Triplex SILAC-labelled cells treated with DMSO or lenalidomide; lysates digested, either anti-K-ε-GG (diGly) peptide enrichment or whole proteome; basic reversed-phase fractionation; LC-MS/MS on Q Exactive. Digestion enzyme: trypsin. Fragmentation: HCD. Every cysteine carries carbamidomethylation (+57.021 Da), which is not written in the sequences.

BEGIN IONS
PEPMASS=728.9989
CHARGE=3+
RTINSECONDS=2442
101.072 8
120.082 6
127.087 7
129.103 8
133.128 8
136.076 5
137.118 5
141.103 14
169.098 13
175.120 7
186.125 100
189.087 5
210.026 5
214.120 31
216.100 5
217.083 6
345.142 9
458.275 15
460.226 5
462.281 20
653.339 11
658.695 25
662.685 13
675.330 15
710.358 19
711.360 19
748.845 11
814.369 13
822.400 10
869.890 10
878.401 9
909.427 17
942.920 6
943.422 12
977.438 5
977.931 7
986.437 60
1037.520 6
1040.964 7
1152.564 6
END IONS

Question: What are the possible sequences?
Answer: NVSEQMTNEDKSFGCPSVR
Conf.: very strong

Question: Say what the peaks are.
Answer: y1+ 175.120 | y4+ 458.275 | y6+ 675.330 | y7+ 822.400 | y8+ 909.427 | y9+ 1037.520 | y10+ 1152.564 | y13++ 748.845 | y14++ 814.369 | y15++ 878.401 | y16++ 942.920 | y17++ 986.437 | b2+ 214.120 | y15-NH3++ 869.890 | y17-H2O++ 977.438 | y17-NH3++ 977.931 | a2+ 186.125 | SE-CO internal 189.087 | TN internal 216.100 | SE internal 217.083 | SEQ internal 345.142 | immonium Q 101.072 | immonium F 120.082 | y16++ M+1 943.422

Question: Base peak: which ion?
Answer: m/z 186.125 is labelled a2+, which refers to the first 2 residues (NV), charge 1+, minus CO.

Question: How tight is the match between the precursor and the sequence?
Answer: The calculated m/z comes out at 728.9931, for an error of +7.9 ppm.

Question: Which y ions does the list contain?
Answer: y1, y4, y6, y7, y8, y9, y10, y13, y14, y15, y16 and y17.

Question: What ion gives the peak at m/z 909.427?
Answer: Ion: y8+. m/z: 909.427. Corresponds to the last 8 residues (SFGCPSVR), charge 1+.